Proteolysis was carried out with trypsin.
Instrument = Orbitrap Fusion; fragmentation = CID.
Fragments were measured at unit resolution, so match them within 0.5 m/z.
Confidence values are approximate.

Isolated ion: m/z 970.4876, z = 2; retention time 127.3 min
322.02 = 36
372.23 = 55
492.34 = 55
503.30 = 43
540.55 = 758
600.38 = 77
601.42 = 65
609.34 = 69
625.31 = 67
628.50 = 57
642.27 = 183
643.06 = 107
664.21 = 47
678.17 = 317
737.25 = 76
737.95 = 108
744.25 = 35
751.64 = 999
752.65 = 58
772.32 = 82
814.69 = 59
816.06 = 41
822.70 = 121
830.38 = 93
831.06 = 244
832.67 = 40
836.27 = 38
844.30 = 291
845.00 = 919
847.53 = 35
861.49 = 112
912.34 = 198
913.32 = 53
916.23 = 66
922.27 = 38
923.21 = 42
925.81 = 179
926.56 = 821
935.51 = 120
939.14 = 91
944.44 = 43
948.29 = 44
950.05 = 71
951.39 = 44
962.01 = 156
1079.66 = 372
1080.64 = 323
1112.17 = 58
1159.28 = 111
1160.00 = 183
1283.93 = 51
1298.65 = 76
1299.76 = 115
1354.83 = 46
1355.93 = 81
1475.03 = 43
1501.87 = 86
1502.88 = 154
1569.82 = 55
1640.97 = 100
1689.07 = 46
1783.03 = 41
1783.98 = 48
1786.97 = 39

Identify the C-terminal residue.
Residue: alanine (A).

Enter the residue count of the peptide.
Its length is 17 residues.

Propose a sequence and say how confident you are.
[TMT6plex]-AAGGRPPGADGFAFWYA
P(correct): 0.99

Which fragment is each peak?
{"b2": 372.23, "b10++": 540.55, "b5-NH3": 625.31, "b5": 642.27, "b13++": 678.17, "b14++": 751.64, "y7": 861.49, "b10": 1079.66, "b10 iso1": 1080.64, "b12": 1283.93, "y12": 1298.65, "b13": 1354.83, "b14": 1501.87}

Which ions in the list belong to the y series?
y7 and y12.